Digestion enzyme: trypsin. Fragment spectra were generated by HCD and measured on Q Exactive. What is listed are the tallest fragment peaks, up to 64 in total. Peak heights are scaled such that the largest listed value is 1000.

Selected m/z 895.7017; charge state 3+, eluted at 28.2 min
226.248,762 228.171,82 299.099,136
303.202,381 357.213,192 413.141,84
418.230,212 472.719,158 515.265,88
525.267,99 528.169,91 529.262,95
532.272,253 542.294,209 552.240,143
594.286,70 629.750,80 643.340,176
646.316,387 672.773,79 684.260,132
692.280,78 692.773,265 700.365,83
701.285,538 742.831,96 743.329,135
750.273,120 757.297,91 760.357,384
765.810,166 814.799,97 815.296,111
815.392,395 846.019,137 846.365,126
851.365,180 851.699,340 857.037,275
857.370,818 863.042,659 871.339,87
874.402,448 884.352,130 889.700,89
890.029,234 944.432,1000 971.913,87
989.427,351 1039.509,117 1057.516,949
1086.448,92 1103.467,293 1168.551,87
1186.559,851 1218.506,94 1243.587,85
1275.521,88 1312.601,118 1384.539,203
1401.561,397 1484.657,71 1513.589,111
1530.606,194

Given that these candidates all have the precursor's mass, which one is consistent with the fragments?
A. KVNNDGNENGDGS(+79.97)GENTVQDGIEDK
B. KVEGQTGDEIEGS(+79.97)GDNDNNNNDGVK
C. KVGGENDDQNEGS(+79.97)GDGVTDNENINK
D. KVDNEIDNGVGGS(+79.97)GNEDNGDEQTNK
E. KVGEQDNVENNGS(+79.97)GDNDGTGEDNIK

The answer is B.

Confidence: very strong, 99%
Labelled peaks: 228.171 b2 | 303.202 y3 | 357.213 b3 | 418.230 y4 | 472.719 b9^2 | 525.267 b5-NH3 | 529.262 b10^2 | 532.272 y5 | 542.294 b5 | 552.240 y10^2 | 629.750 y12-NH3^2 | 643.340 b6 | 646.316 y6 | 672.773 y13-H3PO4^2 | 700.365 b7 | 701.285 y14-H3PO4^2 | 742.831 b15-H3PO4^2 | 743.329 y7-NH3 | 750.273 y14^2 | 760.357 y7 | 765.810 y15-H3PO4^2 | 814.799 y15^2 | 815.296 y15^2+i | 815.392 b8 | 857.370 y8-NH3 | 863.042 p-H3PO4^3 | 871.339 y16^2 | 874.402 y8 | 889.700 p-H2O^3 | 890.029 p-NH3^3 | 944.432 b9 | 989.427 y9 | 1039.509 b10-H2O | 1057.516 b10 | 1086.448 y10-NH3 | 1103.467 y10 | 1168.551 b11-H2O | 1186.559 b11 | 1218.506 y11 | 1243.587 b12 | 1275.521 y12 | 1312.601 b13-H3PO4 | 1401.561 y14-H3PO4 | 1484.657 b15-H3PO4 | 1530.606 y15-H3PO4